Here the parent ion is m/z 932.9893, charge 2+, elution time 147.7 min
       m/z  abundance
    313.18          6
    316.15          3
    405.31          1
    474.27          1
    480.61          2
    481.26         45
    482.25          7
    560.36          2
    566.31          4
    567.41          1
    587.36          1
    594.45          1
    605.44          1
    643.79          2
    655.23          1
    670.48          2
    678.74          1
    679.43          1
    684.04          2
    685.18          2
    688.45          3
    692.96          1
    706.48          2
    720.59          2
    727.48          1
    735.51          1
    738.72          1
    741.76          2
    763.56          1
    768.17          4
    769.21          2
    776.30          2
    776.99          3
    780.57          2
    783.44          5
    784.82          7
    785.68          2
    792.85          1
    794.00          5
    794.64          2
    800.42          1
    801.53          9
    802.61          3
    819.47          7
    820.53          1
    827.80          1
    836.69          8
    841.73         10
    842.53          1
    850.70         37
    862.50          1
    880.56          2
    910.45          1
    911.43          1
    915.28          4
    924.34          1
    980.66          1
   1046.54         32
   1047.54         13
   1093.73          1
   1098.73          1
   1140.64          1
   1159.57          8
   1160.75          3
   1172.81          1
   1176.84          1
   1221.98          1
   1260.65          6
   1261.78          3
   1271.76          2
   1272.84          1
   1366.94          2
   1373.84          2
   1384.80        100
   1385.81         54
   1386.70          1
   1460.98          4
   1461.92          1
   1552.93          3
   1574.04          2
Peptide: YQLSLTLPSHMIPAFF
Confidence: high
Also possible: n/a
Mods: none
Bonds covered: 10 of 15
Species: Bacillus subtilis
Termini: one end was not made by the enzyme
Order not shown by the fragments: Y1-S4, P8-S9, P13-A14
Fragment assignments:
1384.80 b12
1385.81 b12+i
481.26 y4
850.70 b15^2
1046.54 y9
1047.54 y9+i
801.53 b7-H2O
1159.57 y10
482.25 y4+i
819.47 b7
313.18 y2
1260.65 y11
776.99 b14^2
688.45 b6-H2O
1552.93 b14
1261.78 y11+i
1160.75 y10+i
706.48 b6
1271.76 b11
1373.84 y12
820.53 b7+i
862.50 y7
1140.64 b10
1272.84 b11+i

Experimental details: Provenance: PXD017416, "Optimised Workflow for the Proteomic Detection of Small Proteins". Biological source: Bacillus subtilis subsp. subtilis str. 168. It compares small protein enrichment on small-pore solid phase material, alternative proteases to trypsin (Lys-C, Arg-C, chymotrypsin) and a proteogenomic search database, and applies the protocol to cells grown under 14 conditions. Sample conditions: strain: 168 trp+; material: cells; extract: trypsin digest; method: LTQ Orbitrap Elite, CID. The protease here was trypsin. Fragmentation method: CID. Fragment tolerance: 0.5 m/z.